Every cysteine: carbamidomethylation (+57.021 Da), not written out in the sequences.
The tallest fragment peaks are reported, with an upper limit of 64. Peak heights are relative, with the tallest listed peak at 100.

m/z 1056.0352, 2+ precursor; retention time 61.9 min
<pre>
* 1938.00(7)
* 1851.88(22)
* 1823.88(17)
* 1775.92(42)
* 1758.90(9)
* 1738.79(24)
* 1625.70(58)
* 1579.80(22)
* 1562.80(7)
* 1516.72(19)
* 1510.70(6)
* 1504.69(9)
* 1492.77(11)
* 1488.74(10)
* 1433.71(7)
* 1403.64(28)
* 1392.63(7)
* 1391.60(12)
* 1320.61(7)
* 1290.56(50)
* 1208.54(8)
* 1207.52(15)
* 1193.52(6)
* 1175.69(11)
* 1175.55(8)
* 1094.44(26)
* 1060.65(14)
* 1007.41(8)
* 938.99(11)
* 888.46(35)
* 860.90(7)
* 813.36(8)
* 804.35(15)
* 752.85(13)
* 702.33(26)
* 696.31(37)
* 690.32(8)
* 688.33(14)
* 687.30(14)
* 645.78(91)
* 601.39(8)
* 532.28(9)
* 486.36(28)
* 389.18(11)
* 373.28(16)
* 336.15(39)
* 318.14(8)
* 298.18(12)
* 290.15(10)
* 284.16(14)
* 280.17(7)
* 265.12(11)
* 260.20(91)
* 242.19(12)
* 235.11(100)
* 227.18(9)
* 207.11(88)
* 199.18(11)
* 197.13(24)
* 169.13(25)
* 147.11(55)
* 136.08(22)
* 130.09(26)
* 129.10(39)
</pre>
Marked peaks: 235.11 b(2), 260.20 y(2), 207.11 a(2), 1625.70 b(15), 147.11 y(1), 1775.92 y(16), 336.15 b(3), 129.10 y(1)-H2O, 888.46 y(16)^2, 486.36 y(4), 130.09 y(1)-NH3, 169.13 internal PV-CO, 197.13 internal PV, 1738.79 b(16), 1851.88 b(17), 136.08 imm Y, 1579.80 y(14), 1823.88 a(17), 373.28 y(3), 1207.52 b(11), 804.35 b(15)-H2O^2, 1060.65 y(9), 284.16 internal PVS, 688.33 b(7)-H2O, 242.19 y(2)-H2O, 298.18 internal TPV, 265.12 internal YT, 1175.69 y(10), 938.99 y(17)^2, 199.18 internal LI-CO, 1492.77 y(13), 227.18 internal LI, 1758.90 y(16)-NH3, 532.28 b(5), 601.39 y(5), 318.14 b(3)-H2O, 813.36 b(15)^2, 860.90 b(16)-H2O^2, 280.17 internal TPV-H2O
Matches:
- AYTPVSSDDDRGFVDLIIK (99%)
Modified residues: none | Molecular formula: C94H147N23O32 | Calculated monoisotopic mass: 2110.0582 Da | Explained intensity: 69% | Backbone bonds with an ion: 12 of 18 | From protein: NADH-cytochrome b5 reductase 2 (CYB5R2, Q6BCY4) | Protein positions: 68-86 | Observed mass: 2110.056 Da | Order not fixed by the main ion series: A1-Y2, P4-V5, S7-D9, G12-V14

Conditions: Organism: Homo sapiens. Recorded for this sample: clinical group: histologically normal; time: fetal; material: ovary; extract: basic reversed-phase peptide fractionation; method: basic reversed-phase fractionation, LTQ Orbitrap Elite; fraction: 21. Cleaved with trypsin. Which fragmentation method? HCD.